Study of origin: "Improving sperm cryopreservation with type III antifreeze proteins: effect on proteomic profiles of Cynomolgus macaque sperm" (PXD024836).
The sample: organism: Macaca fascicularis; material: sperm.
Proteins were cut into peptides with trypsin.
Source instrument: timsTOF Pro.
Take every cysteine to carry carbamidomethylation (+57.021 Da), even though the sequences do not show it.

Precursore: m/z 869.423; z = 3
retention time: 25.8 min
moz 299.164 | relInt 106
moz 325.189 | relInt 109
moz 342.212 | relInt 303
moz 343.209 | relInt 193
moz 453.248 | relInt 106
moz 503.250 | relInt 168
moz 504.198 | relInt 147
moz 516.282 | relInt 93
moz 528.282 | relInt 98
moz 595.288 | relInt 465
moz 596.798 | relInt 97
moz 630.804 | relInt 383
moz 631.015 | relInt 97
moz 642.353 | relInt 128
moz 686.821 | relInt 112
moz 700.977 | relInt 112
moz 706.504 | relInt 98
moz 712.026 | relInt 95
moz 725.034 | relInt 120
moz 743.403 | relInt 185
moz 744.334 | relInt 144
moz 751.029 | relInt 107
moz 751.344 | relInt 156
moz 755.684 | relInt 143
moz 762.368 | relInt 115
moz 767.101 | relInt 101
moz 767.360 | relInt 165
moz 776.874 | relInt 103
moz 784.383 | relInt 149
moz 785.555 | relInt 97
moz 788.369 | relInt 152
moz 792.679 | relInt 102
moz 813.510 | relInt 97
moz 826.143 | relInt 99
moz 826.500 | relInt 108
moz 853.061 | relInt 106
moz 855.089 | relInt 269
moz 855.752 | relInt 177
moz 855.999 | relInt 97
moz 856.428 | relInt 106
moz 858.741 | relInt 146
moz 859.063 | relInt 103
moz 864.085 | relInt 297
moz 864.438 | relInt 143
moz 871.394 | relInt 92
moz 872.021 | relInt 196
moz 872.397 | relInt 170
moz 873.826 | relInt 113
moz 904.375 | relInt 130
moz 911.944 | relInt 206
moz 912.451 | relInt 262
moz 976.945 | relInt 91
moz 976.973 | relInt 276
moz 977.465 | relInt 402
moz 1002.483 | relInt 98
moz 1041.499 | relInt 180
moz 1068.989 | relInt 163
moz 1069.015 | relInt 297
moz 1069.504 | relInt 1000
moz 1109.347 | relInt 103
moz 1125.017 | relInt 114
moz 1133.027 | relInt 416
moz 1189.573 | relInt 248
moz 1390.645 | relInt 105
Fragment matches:
y9^2: 503.250
y11: 1189.573
y11^2: 595.288
y12^2: 630.804
y17^2: 911.944
y20^2: 1069.015
y21^2: 1133.027
b3: 342.212
b7: 784.383
b10^2: 528.282
b19^2: 1002.483
b3-NH3: 325.189
b4-NH3: 453.248
b7-NH3: 767.360
y17^2 isotope: 912.451
Rank 1: GK[Carbamyl]IQGQELSAYQAPSPPAHSGFHR
Match probability: 40%
Competing matches: none in contention
Measured neutral mass: 2605.247 Da